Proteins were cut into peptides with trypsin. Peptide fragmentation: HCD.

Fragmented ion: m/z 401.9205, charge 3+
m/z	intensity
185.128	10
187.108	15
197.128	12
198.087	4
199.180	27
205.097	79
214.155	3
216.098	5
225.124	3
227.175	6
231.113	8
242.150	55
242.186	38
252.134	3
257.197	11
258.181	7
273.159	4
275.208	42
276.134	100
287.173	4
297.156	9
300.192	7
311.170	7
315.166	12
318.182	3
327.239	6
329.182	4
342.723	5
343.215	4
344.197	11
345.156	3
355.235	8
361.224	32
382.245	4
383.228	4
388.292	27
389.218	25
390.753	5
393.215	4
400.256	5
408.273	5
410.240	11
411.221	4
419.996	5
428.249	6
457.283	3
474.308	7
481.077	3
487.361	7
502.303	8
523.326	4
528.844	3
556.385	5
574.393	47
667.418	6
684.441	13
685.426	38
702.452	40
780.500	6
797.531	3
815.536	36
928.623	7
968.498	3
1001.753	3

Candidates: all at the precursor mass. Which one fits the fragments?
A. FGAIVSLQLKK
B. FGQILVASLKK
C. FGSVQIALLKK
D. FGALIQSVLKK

FGALIQSVLKK, labeled D.

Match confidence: very high, 99%
Marked peaks: y2 +KK (275.208), y3 +L (388.292), y4 +V (487.361), y5 +S (574.393), y6 +Q (702.452), y7 +I (815.536), y7 2+ (408.273), y8 +L (928.623), y10 2+ +GA (528.844), b2 +FG (205.097), b3 +A (276.134), b4 +L (389.218), b5 +I (502.303), y2-H2O (257.197), y2-NH3 (258.181), y5-H2O (556.385), y6-H2O (684.441), y6-NH3 (685.426), y6-H2O 2+ (342.723), y6-NH3 2+ (343.215), y7-H2O (797.531), a4 (361.224), a5 (474.308), internal AL (185.128), internal SV (187.108), internal QS-H2O (198.087), internal LI-CO (199.180), internal IQ-CO (214.155), internal QS (216.098), internal LI (227.175), internal IQ (242.150), internal LK (242.186), internal QSV-H2O (297.156), internal SVL (300.192), internal IQS-H2O (311.170), internal QSV (315.166), internal IQS (329.182), internal LIQ (355.235), internal IQSV (428.249)